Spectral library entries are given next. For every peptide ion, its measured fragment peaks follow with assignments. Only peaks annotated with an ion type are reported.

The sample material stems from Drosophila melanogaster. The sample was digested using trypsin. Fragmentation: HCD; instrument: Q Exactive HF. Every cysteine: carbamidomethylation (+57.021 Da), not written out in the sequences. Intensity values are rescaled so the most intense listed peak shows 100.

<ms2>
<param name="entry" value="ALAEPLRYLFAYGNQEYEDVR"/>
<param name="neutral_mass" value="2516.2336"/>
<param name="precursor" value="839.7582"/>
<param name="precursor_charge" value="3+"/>
<m_z>274.188 1109.491 1245.702 185.128 1067.021 681.321 175.119 810.364 1272.548 1167.066 1027.602 1052.458 1174.662 1092.458 1343.588 256.165 938.421 1217.703 1408.760 1058.507 921.394 914.507 1255.520 1465.770 389.214 332.197 385.211</m_z>
<y>100.00 55.82 51.77 42.84 41.87 37.14 36.05 31.27 27.32 26.46 25.54 23.23 22.79 18.43 17.40 17.31 16.70 14.14 13.22 12.11 10.98 10.65 9.96 9.78 5.98 5.69 5.31</y>
<label>"y2" "y9" "b11" "b2" "y17^2+" "y5" "y1" "y6" "y10" "y19^2+" "b9" "y8" "b10" "y9-NH3" "y11" "b3" "y7" "a11" "b12" "y17-NH3^2+" "y7-NH3" "b8" "y10-NH3" "b13" "y3" "internal LFA" "b4"</label>
</ms2>
Certainty: 0.90

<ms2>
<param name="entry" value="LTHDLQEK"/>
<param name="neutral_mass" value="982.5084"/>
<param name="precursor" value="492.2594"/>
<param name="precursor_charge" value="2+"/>
<m_z>385.196 86.097 110.072 435.721 632.326 129.102 147.113 187.144 84.081 769.382 130.087 517.299 258.143 276.156 215.139 494.234 467.225 101.071 102.056 404.214 366.177 426.715 197.129 387.189 708.367 580.304 84.045 870.429 74.061 483.260 486.220 352.196</m_z>
<y>100.00 51.61 47.53 39.89 37.77 31.42 30.98 27.86 26.86 22.47 19.41 17.61 11.22 10.93 10.16 9.75 7.57 7.53 7.23 7.23 7.00 6.22 3.75 3.67 3.62 3.50 3.46 3.08 2.77 2.65 2.25 2.14</y>
<label>"y6^2+" "imm(L/I)" "imm(H)" "y7^2+" "y5" "y1-H2O" "y1" "a2" "imm(K-NH3)" "y6" "y1-NH3" "y4" "y2-H2O" "y2" "b2" "internal HDLQ" "b4" "imm(Q)" "imm(E)" "y3" "internal HDL" "y7-H2O^2+" "b2-H2O" "y3-NH3" "b6" "b5" "imm(E-H2O)" "y7" "imm(T)" "parent-H2O^2+" "internal DLQE" "b3"</label>
</ms2>
Certainty: 0.90

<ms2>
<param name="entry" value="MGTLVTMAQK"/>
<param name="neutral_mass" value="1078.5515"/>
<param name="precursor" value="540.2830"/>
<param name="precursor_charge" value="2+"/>
<m_z>86.097 104.053 677.363 578.296 147.113 129.103 84.081 290.117 130.087 258.145 346.210 84.045 189.069 790.448 477.247 948.514 272.106 101.071 275.171</m_z>
<y>100.00 34.76 31.11 31.00 25.15 24.65 21.35 19.49 19.11 17.89 16.70 13.81 13.01 11.49 9.66 9.35 7.67 7.37 6.98</y>
<label>"imm(L/I)" "imm(M)" "y6" "y5" "y1" "y1-H2O" "imm(K-NH3)" "b3" "y1-NH3" "y2-NH3" "y3" "imm(Q-NH3)" "b2" "y7" "y4" "y9" "b3-H2O" "imm(Q)" "y2"</label>
</ms2>
Certainty: 0.99

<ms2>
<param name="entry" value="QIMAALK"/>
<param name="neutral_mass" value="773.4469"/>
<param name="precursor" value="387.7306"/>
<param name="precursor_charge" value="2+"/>
<m_z>86.097 147.113 129.103 104.053 84.081 130.086 84.045 402.271 260.198 378.724 331.234 533.313 497.254 426.215 274.123 224.139 214.155 356.165 101.072</m_z>
<y>100.00 21.69 20.28 15.54 13.78 13.13 11.98 10.65 10.37 10.33 7.43 7.15 6.20 6.12 6.01 4.94 3.00 2.35 2.22</y>
<label>"imm(L/I)" "y1" "y1-H2O" "imm(M)" "imm(K-NH3)" "y1-NH3" "imm(Q-NH3)" "y4" "y2" "parent-H2O^2+" "y3" "y5" "b5-H2O" "b4-H2O" "internal MAA" "b2-H2O" "a2" "b3-NH3" "a1"</label>
</ms2>
Certainty: 0.99